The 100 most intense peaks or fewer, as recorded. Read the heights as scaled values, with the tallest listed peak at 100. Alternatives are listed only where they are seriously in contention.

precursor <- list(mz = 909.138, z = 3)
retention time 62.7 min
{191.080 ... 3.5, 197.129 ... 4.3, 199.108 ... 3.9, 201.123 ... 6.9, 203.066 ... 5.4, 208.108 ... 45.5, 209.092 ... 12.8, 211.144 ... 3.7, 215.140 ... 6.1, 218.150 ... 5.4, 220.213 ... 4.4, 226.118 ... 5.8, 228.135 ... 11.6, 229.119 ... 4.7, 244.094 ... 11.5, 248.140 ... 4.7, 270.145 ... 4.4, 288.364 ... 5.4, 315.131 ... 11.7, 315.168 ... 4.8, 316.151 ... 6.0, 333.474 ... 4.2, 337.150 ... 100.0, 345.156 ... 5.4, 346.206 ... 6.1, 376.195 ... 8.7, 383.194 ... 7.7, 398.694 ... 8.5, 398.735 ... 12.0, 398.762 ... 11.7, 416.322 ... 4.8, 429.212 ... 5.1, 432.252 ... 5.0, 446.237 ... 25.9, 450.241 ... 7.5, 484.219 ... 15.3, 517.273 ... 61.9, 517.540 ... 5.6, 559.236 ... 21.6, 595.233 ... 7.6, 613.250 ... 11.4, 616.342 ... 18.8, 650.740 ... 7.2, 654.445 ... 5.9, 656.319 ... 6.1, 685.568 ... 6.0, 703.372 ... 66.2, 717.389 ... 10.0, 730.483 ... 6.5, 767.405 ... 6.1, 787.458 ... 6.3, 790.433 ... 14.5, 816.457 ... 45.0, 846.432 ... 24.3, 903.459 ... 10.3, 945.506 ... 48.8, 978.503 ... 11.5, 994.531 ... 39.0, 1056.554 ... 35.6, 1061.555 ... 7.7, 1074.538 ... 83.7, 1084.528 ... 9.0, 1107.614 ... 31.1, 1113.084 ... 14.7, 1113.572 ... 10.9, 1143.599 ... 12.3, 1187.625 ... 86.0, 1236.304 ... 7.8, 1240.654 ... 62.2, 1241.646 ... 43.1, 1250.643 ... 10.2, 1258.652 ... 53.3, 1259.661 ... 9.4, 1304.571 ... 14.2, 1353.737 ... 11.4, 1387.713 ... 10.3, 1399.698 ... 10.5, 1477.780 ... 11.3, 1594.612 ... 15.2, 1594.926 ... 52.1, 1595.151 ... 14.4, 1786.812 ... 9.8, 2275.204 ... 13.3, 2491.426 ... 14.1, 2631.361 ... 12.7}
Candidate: QPQFSQSINADRLPSPIEVIESNR
How sure: good, 90%
Modified residues: none
Calculated monoisotopic mass: 2724.3831 Da
Share of listed intensity explained: 23%
Backbone bonds with an ion: 8 of 23
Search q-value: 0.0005
Taxon: Schistosoma mansoni
Assignments: b3-17 337.150; y11 1240.654; b2-18 208.108; y7 846.432; b4-17 484.219; y20^2+ 1113.084; b2-17 209.092; y10 1143.599; y12 1353.737; p-17^3+ 903.459; y22^2+ 1250.643; y6 717.389; y3 376.195; b2 226.118; int. SIN 315.168
Likely interfering peptide: SDLNEALEELSVANNAK [z=2] - b2 203.066; y2 218.150; b3 316.151; y4 446.237; y5 517.273; b5 559.236; y6 616.342; y7 703.372; y8 816.457; y9 945.506; y10 1074.538; y11 1187.625; y13 1387.713

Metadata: The sample is from Schistosoma mansoni. Conditions of this sample: material: esophageal fragment; time: adult, 45 days after mouse infection. Digestion enzyme: trypsin.